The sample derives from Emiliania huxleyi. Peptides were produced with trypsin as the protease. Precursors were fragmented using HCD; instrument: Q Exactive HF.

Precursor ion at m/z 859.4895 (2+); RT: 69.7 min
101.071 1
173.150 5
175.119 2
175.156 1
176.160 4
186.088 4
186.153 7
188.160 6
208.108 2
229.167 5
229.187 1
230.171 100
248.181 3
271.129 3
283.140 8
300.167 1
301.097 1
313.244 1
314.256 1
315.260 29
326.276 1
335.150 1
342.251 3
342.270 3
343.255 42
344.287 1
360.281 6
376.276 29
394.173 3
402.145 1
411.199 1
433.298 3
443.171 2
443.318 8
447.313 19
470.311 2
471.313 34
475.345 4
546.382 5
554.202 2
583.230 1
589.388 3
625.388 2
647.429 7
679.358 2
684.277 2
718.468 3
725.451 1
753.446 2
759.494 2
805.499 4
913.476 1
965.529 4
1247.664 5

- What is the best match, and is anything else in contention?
  [TMT6plex]-IQPGQC[Carbamidomethyl]SATVAK[TMT6plex]
Est. probability: 99%
Other contenders: none

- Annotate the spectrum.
  376.276,y1
447.313,y2
546.382,y3
647.429,y4
718.468,y5
805.499,y6
965.529,y7
1247.664,y10
343.255,b1
471.313,b2
625.388,b4
753.446,b5
913.476,b6
679.358,y11-H2O²⁺
315.260,a1
443.318,a2
725.451,a5
186.088,GQ internal
283.140,QPG internal
411.199,QPGQ internal
443.171,PGQC[Carbamidomethyl] internal
101.071,Q immonium
230.171,tag ion

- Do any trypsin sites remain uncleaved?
  No.

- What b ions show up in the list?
  b1, b2, b4, b5 and b6.

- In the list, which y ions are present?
  y1, y2, y3, y4, y5, y6, y7 and y10.

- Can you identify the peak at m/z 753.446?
  The peak at m/z 753.446 is assigned to b5, which represents the first 5 residues (IQPGQ), charge 1+.